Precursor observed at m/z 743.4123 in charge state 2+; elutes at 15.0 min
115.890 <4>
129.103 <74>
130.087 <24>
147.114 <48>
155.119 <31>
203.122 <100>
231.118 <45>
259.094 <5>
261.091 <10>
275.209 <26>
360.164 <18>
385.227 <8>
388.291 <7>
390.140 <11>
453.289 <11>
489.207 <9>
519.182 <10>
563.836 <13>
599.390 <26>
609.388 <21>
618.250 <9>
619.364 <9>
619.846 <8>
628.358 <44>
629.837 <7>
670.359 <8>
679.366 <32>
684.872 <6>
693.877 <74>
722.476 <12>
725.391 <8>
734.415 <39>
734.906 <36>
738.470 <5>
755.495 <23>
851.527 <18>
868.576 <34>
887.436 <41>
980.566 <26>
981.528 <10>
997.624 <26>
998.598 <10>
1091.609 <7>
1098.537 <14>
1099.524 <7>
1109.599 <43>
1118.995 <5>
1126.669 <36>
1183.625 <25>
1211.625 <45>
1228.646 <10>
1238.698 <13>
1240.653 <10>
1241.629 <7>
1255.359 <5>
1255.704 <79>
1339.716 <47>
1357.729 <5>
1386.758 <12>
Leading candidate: VMEEEIRPNLKK
Confidence: near certain, 99%
Mods: none; Precursor error: +5.3 ppm; Share of listed intensity explained: 77%; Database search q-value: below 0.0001; Neutral mass: 1484.810 Da; Order taken from the database: P8-N9
Marked peaks:
y_1-H2O	129.103
y_1-NH3	130.087
y_1	147.114
a_2	203.122
b_2	231.118
int EE	259.094
int ME	261.091
y_2	275.209
b_3	360.164
y_3	388.291
b_4	489.207
int MEEE	519.182
y_9 2+	563.836
y_5	599.390
b_5	618.250
y_10-H2O 2+	619.364
y_10-NH3 2+	619.846
y_10 2+	628.358
b_11 2+	670.359
y_11-H2O 2+	684.872
y_11 2+	693.877
precursor-H2O 2+	734.415
precursor-NH3 2+	734.906
y_6-NH3	738.470
y_6	755.495
y_7	868.576
b_7	887.436
y_8	997.624
b_9	1098.537
y_9	1126.669
a_10	1183.625
b_10	1211.625
y_10-NH3	1238.698
y_10	1255.704
b_11	1339.716
y_11	1386.758

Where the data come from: Experimental condition: material: cells; genotype: wild type; treatment: electron donor: methanol; dose: 20 mM; medium: sulfate basal medium with cobalt and vitamin B12; time: mid-exponential phase. The proteins underwent trypsin digestion. Instrument: Orbitrap Exploris 480 (fragmentation by HCD).